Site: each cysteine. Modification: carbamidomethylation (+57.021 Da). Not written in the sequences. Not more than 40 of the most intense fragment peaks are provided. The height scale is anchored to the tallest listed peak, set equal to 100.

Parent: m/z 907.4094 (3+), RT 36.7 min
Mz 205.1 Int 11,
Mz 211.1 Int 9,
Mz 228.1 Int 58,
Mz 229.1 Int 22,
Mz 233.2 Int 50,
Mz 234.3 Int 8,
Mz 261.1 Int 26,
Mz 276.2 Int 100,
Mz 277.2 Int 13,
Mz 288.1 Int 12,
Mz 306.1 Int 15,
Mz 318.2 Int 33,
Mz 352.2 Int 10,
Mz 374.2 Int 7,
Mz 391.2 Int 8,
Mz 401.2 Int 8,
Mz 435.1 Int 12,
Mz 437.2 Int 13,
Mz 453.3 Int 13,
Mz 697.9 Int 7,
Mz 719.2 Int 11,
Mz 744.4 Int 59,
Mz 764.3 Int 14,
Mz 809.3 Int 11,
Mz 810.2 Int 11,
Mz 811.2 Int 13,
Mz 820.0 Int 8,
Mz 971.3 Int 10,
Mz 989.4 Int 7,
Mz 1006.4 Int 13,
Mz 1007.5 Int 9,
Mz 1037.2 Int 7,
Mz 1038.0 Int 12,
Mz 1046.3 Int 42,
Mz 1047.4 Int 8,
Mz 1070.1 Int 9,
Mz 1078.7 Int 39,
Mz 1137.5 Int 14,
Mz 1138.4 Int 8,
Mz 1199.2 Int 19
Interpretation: IFGFTPTNGM[Oxidation]HNIHMNQGNAMDTR 85%
Modifications: oxidation on M10 | Calculated mass: 2719.2054 Da | Backbone bonds with an ion: 9 of 23 | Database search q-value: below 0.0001 | Organism: Bacillus subtilis
Peaks accounted for:
ion	m/z
a2	233.2
b2	261.1
y2	276.2
b3	318.2
y3-NH3	374.2
y3	391.2
y19(3+)	719.2
y7	764.3
y14(2+)	820.0
y9-NH3	989.4
y9	1006.4
y10	1137.5
y10 13C	1138.4

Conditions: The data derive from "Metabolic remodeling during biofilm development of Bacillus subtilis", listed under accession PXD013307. Origin (species): Bacillus subtilis subsp. subtilis NCIB 3610 = ATCC 6051 = DSM 10. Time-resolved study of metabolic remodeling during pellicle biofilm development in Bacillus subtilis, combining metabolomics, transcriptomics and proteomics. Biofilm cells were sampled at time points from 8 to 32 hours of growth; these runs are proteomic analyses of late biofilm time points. The sample: strain: NCIB 3610; material: pellicle biofilm cells; time: 28 h. The protein sample was treated with trypsin for digestion. Note that fragmentation was by HCD. Fragments were measured at unit resolution, so match them within 0.5 m/z.